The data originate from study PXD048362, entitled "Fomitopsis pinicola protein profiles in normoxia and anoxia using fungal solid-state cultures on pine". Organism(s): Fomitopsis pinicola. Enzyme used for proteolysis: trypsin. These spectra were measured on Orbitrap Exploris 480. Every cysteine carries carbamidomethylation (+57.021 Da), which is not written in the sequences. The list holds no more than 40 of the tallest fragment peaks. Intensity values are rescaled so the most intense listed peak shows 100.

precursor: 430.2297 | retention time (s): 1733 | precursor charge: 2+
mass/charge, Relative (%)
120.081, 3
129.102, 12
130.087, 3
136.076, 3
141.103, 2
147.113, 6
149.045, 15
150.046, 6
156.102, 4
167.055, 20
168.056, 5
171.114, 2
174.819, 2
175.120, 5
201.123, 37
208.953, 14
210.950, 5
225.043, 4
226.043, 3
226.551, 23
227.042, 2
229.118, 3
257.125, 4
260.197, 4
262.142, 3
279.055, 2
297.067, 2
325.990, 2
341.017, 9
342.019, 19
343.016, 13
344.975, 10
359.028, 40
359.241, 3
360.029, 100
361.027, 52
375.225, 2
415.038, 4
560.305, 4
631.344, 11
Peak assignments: 129.102 is y(1)-H2O, 130.087 is y(1)-NH3, 147.113 is y(1), 201.123 is a(2), 229.118 is b(2), 262.142 is y(2), 375.225 is y(3), 560.305 is y(5), 631.344 is y(6)
Shortlist:
#1 DIAANLDK	0.98
Chemical formula: C36H62N10O14; Explained intensity: 18%; Bond coverage: 5 of 7; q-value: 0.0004; From protein: Multifunctional fusion protein (FOMPIDRAFT_1060130, S8E819); Order not fixed by the main ion series: D1-I2, A4-N5